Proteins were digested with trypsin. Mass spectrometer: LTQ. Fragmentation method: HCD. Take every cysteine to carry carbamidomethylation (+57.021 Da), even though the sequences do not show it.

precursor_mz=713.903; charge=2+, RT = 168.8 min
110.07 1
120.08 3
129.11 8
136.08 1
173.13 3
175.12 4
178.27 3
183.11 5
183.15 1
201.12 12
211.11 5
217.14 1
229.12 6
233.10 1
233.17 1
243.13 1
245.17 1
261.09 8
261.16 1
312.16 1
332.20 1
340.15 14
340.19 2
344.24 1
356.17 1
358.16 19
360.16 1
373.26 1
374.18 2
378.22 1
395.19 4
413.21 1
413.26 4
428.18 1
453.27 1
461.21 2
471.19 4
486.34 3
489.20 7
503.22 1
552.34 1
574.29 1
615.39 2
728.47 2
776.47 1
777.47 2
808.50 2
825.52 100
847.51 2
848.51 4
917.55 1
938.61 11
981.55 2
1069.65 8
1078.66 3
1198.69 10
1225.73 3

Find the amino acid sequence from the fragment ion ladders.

The neutral mass of the precursor (m/z 713.903, 2+) is 1425.791 Da.

Beginning at water plus a proton (19.018), read the y ions from the C-terminus:
y1 175.12: +156.10 = R
y3 373.26: +198.14 = possibly V + V
y4 486.34: +113.08 = L/I
y6 728.47: +242.13 = a gap that fits E + L/I, or K + N (order open)
y7 825.52: +97.05 = P
y8 938.61: +113.09 = L/I
y9 1069.65: +131.04 = M
y10 1198.69: +129.04 = E
From the final y ion to the full peptide (MH+): 228.11 = a gap that fits D + L/I, or E + V, or M + P (order open)

Here is the b series, read from the N-terminus and starting from a proton (1.007):
b2 229.12: +228.11 = a gap that fits D + L/I, or E + V, or M + P (order open)
b3 358.16: +129.04 = E
b4 489.20: +131.04 = M

So far the sequence reads <228.11>EMLP<242.13>L<198.14>R, with masses in place of the unread parts. I and L are not distinguished.

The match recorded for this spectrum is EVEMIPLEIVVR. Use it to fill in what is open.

228.11 Da is EV, whose residues add up to 228.111.
242.13 Da is LE, whose residues add up to 242.127.
198.14 Da is VV, whose residues add up to 198.137.
Total: 1425.790 Da calculated, 1425.791 Da from the precursor.

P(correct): 0.99
Fragment assignments: 825.52 (y7); 358.16 (b3); 340.15 (b3-H2O); 201.12 (a2); 938.61 (y8); 1198.69 (y10); 1069.65 (y9); 261.09 (int(EM)); 489.20 (b4); 229.12 (b2); 211.11 (b2-H2O); 471.19 (b4-H2O); 175.12 (y1); 413.26 (y7²⁺); 486.34 (y4); 728.47 (y6); 340.19 (int(PLE)); 374.18 (int(EMI)); 461.21 (a4); 808.50 (y7-NH3); 360.16 (int(VEM)); 233.10 (int(EM-CO)); 243.13 (int(LE)); 453.27 (int(IPLE)); 373.26 (y3); 552.34 (int(PLEIV)); 356.17 (int(EMI-H2O))